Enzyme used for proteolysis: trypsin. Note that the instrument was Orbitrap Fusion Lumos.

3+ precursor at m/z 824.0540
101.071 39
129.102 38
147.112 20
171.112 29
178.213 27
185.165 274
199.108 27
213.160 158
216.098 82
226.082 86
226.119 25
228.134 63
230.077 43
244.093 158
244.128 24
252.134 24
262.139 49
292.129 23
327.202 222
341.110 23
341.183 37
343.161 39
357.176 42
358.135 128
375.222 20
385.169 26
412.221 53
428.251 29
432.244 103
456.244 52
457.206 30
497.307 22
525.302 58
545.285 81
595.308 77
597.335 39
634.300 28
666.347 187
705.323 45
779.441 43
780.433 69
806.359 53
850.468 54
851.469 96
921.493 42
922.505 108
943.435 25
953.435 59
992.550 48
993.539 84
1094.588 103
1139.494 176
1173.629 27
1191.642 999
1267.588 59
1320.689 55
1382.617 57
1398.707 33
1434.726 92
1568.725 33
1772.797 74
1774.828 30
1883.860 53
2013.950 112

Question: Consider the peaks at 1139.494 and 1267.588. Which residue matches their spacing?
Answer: Subtraction gives 128.094, which matches the residue mass of lysine (K) (128.095).

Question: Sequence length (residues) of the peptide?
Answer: The peptide has 21 residues.

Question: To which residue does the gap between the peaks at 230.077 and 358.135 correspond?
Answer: That is a gap of 128.058, so it matches glutamine (Q) (residue mass 128.059).

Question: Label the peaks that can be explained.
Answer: {"immonium Q": 101.071, "b2": 230.077, "int(GFS)": 292.129, "b3-17": 341.110, "int(DQV)": 343.161, "b3": 358.135, "int(DQVL)": 456.244, "b4": 457.206, "y4": 545.285, "y10^2": 634.300, "y5": 705.323, "y6": 806.359, "y7": 953.435, "y9": 1139.494, "y10": 1267.588, "y11": 1382.617, "y13": 1568.725, "y15": 1772.797, "y16-17": 1883.860, "y17": 2013.950}

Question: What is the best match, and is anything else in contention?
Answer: NDQVLQGFSVDKGEFTC[Carbamidomethyl]PLC[Carbamidomethyl]R
Match confidence: high, 99%
Next best: n/a

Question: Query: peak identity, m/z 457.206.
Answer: m/z 457.206 is identified as b4, representing the first 4 residues (NDQV), charge 1+.

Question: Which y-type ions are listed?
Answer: y4, y5, y6, y7, y9, y10, y11, y13, y15 and y17.

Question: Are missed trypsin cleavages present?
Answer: 1, located after K12.

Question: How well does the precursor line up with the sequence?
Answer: The calculated m/z is 824.0545, so the error is -0.6 ppm.